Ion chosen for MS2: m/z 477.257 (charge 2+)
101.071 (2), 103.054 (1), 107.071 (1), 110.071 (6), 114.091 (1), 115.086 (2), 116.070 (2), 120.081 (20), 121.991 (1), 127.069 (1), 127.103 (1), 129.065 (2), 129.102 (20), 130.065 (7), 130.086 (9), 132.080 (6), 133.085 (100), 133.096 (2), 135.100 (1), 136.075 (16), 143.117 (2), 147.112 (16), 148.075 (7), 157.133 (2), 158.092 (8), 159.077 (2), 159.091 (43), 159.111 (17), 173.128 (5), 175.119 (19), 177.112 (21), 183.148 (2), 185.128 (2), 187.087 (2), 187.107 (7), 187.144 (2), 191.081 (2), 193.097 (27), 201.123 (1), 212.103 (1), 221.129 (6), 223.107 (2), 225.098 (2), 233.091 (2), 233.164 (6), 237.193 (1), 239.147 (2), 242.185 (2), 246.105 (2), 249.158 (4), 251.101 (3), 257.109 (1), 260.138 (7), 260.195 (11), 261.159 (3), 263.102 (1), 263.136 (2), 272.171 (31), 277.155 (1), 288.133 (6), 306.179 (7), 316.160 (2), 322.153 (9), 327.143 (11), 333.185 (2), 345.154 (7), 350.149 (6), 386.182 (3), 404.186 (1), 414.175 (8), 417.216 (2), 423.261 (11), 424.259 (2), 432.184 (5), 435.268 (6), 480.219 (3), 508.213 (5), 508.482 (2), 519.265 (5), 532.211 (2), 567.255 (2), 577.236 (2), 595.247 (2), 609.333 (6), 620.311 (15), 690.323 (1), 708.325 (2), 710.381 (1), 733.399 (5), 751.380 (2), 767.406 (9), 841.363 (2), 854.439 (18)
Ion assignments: immonium W (159.091), y1-H2O+ (129.102), y7+ (854.439), a2+ (159.111), immonium Y (136.075), y1+ (147.112), int(GTW-H2O) (327.143), y3+ (423.261), y2+ (260.195), y6+ (767.406), y1-NH3+ (130.086), b2+ (187.107), int(GTW) (345.154), y4+ (609.333), int(SGTW) (432.184), y2-H2O+ (242.185), int(SGT) (246.105), y5+ (710.381)
Peptide: VSGTWYLK (secure)
Modified residues: none | Calculated monoisotopic mass: 952.5018 Da | Explained intensity: 33% | Backbone bonds with an ion: 7 of 7 | Observed mass: 952.499 Da | Residues the ladder does not order: none

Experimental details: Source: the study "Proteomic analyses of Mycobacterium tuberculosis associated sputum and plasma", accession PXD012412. Organisms in this study: Mycobacterium tuberculosis and Homo sapiens. Sample conditions: extract: FASP tryptic digest. The digest was prepared with trypsin. Spectra from Q Exactive, fragmentation method HCD.